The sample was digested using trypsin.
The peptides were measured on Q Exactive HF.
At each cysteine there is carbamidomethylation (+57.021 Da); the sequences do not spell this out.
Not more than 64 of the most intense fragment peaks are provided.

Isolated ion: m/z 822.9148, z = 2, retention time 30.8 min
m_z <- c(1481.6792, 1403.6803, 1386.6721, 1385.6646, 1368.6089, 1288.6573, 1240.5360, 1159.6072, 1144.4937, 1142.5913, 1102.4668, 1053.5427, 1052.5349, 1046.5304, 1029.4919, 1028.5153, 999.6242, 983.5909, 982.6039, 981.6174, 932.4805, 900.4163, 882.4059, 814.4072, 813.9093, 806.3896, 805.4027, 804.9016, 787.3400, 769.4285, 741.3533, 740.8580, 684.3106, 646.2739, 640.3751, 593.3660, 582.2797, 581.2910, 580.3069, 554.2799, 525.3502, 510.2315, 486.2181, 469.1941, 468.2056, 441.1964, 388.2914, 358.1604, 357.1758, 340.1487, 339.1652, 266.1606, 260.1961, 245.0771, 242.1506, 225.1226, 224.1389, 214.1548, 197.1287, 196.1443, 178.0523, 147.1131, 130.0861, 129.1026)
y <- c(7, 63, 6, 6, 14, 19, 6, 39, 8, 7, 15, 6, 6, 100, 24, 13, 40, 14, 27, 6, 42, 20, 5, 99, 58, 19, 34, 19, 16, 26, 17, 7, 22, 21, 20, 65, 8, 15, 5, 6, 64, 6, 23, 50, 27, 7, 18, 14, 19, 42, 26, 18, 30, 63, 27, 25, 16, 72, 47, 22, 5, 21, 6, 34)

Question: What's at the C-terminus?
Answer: K = lysine.

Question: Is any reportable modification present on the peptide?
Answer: Yes (deamidation on N3).

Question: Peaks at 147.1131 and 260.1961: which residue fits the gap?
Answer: Gap 113.0830: leucine or isoleucine (L/I), residue mass 113.0841.

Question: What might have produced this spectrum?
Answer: QLN[+0.9840]EINYEDHKLK (confidence 99%)

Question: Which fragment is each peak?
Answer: y1-H2O+ 129.10 | y1-NH3+ 130.09 | y1+ 147.11 | a2+ 214.15 | b2-H2O+ 224.14 | b2-NH3+ 225.12 | b2+ 242.15 | N[+0.9840]E internal 245.08 | y2+ 260.20 | HK internal 266.16 | b3-H2O+ 339.17 | b3-NH3+ 340.15 | b3+ 357.18 | LN[+0.9840]E internal 358.16 | y3+ 388.29 | b4-H2O+ 468.21 | b4-NH3+ 469.19 | b4+ 486.22 | EDHK internal 510.23 | y4+ 525.35 | y9++ 580.31 | b5-H2O+ 581.29 | b5-NH3+ 582.28 | y5+ 640.38 | b11-H2O++ 684.31 | b12-H2O++ 740.86 | b12-NH3++ 741.35 | y6+ 769.43 | precursor-H2O++ 813.91 | precursor-NH3++ 814.41 | y7+ 932.48 | y8-H2O+ 1028.52 | y8-NH3+ 1029.49 | y8+ 1046.53 | b9-H2O+ 1102.47 | y9-NH3+ 1142.59 | y9+ 1159.61 | y10+ 1288.66 | b11-NH3+ 1368.61 | y11-H2O+ 1385.66 | y11-H2O+ M+1 1386.67 | y11+ 1403.68 | b12-NH3+ 1481.68

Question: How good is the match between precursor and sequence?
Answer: By calculation the m/z is 822.9150, which means an error of -0.3 ppm.

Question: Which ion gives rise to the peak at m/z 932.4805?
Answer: m/z 932.4805 is due to y7+, that is, the last 7 residues (YEDHKLK), charge 1+.

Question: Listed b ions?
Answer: b2, b3 and b4.